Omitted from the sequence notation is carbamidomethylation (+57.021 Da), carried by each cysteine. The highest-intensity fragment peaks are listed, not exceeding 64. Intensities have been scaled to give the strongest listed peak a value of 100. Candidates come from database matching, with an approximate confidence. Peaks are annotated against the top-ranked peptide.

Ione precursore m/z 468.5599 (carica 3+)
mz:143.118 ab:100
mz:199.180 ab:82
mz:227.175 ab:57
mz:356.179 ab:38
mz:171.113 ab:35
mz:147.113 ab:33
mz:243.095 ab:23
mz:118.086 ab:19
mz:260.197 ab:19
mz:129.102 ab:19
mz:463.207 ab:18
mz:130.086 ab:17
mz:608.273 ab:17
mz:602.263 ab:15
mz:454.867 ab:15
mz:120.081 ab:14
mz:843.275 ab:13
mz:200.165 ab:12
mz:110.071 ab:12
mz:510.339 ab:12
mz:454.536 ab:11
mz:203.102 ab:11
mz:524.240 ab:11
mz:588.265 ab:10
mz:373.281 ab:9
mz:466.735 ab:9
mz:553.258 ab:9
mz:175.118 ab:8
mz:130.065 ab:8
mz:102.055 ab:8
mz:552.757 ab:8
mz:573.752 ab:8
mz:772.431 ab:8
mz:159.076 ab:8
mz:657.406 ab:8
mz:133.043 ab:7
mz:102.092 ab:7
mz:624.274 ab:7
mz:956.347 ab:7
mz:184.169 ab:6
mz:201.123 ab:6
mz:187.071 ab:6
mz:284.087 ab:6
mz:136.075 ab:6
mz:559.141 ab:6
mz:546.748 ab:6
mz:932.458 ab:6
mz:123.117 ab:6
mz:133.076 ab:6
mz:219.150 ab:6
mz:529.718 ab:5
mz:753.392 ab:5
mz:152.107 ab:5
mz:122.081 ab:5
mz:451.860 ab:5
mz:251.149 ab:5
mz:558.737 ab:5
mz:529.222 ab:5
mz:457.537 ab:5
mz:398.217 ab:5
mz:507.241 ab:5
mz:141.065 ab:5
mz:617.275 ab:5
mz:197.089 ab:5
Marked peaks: 147.113 = y1, 260.197 = y2, 373.281 = y3, 510.339 = y4, 657.406 = y5, 772.431 = y6, 932.458 = y7, 466.735 = y7(2+), 524.240 = y8(2+), 552.757 = y9(2+), 617.275 = y10(2+), 171.113 = b2, 129.102 = y1-H2O, 130.086 = y1-NH3, 608.273 = y10-H2O(2+), 143.118 = a2, 398.217 = int FHI, 102.055 = Imm-E, 110.071 = Imm-H, 120.081 = Imm-F, 133.043 = Imm-C(cam), 553.258 = y9(2+) isotope
Suggested sequence: AVEGDCDFHILK
Certainty: almost certain, 99%
Modified residues: only the fixed ones | Molecular formula: C61H94N16O20S | Theoretical neutral mass: 1402.6551 Da | Intensity explained: 43% | Cleavages seen: 10 of 11 | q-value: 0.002 | From protein: Alpha-2-HS-glycoprotein (Ahsg, P29699) | Organism: Mus musculus | Measured neutral mass: 1402.658 Da | Termini: one end was not made by the enzyme

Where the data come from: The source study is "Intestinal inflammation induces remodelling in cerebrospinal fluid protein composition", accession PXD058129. This one is from Mus musculus. Conditions of this sample: material: cerebrospinal fluid; extract: ENRICH-iST bead enrichment. Cleavage enzyme: trypsin. Measurements were performed with Q Exactive as the instrument.